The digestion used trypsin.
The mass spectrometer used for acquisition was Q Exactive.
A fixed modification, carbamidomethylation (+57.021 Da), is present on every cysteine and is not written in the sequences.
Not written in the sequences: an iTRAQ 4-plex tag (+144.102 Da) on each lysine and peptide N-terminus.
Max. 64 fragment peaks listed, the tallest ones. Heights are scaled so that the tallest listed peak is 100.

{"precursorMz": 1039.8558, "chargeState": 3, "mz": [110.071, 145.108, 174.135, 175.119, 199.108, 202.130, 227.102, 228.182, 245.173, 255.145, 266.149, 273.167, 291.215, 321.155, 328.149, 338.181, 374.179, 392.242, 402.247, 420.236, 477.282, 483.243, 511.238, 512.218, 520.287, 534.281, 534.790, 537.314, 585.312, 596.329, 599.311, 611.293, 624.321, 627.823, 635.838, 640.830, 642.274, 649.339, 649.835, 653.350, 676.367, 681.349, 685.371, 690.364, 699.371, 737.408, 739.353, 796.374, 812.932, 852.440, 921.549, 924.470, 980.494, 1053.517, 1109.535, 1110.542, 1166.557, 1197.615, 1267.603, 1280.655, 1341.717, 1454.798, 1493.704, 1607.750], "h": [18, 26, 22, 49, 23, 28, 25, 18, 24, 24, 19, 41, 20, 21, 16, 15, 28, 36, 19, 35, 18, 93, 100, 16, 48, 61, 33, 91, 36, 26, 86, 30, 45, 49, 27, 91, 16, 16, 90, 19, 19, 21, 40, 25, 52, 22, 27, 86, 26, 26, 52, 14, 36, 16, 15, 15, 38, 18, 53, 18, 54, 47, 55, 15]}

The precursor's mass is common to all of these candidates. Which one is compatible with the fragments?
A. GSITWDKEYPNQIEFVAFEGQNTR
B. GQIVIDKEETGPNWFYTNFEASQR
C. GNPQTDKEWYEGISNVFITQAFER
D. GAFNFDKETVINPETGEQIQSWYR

It is D, GAFNFDKETVINPETGEQIQSWYR.

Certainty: 99%
Peak labels: y1 = 175.119, y2 = 338.181, y4 = 611.293, y5 = 739.353, y6 = 852.440, y7 = 980.494, y8 = 1109.535, y9 = 1166.557, y10 = 1267.603, y12 = 1493.704, y13 = 1607.750, b1 = 202.130, b2 = 273.167, b3 = 420.236, b4 = 534.281, b5 = 681.349, b6 = 796.374, b7++ = 534.790, b8 = 1197.615, b8++ = 599.311, b9++ = 649.835, b10++ = 699.371, b12++ = 812.932, y2-NH3 = 321.155, b9-H2O = 1280.655, b9-H2O++ = 640.830, b10-H2O++ = 690.364, a1 = 174.135, a2 = 245.173, a3 = 392.242, a5 = 653.350, int(PE-CO) = 199.108, int(PE) = 227.102, int(PET) = 328.149, int(KE) = 402.247, int(PETGEQ) = 642.274, int(NFDK) = 649.339, intact tag = 145.108, y8 isotope = 1110.542